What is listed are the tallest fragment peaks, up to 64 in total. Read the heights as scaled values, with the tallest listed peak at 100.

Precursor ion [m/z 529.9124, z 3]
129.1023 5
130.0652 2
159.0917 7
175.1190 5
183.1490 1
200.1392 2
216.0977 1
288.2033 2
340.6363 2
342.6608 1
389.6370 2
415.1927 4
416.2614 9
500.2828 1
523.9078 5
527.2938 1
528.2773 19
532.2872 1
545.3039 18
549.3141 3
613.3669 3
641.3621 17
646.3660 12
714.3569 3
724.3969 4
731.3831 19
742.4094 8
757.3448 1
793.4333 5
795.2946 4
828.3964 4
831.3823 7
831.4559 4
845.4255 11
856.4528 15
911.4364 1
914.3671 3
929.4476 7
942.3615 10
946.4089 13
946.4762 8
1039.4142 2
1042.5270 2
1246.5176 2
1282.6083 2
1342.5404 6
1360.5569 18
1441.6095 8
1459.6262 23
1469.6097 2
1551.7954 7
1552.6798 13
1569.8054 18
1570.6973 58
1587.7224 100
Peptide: KVNNADDFPNLFR plus a calcium ion in place of two protons (+37.947 Da), site not determined
Estimated confidence: probable, 90%
Protein match: Acetyl-CoA carboxylase 1 (ACACA, Q13085)
Residues: 323-335
Taxon: Homo sapiens
Peak annotations: y1 (175.1190) | b6^2+ (340.6363) | b7-NH3^2+ (389.6370) | parent-H2O^3+ (523.9078) | b5 (527.2938) | y4-NH3 (532.2872) | y4 (549.3141) | y5 (646.3660) | y6 (793.4333) | b7 (795.2946) | a8 (914.3671) | b8 (942.3615) | b9 (1039.4142) | y10 (1246.5176) | y11-H2O (1342.5404) | y11 (1360.5569) | y12-H2O (1441.6095) | y12 (1459.6262) | parent (1587.7224)

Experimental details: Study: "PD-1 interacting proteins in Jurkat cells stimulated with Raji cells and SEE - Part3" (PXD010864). Sample from Homo sapiens. Experimental condition: strain: Jurkat T cells with Raji B cells; material: cell lysate; extract: Strep-Tactin affinity purification of PD-1 complexes. Proteins were digested with trypsin. Recorded on Orbitrap Fusion Lumos. Note that fragments of known charge are reported as if singly charged.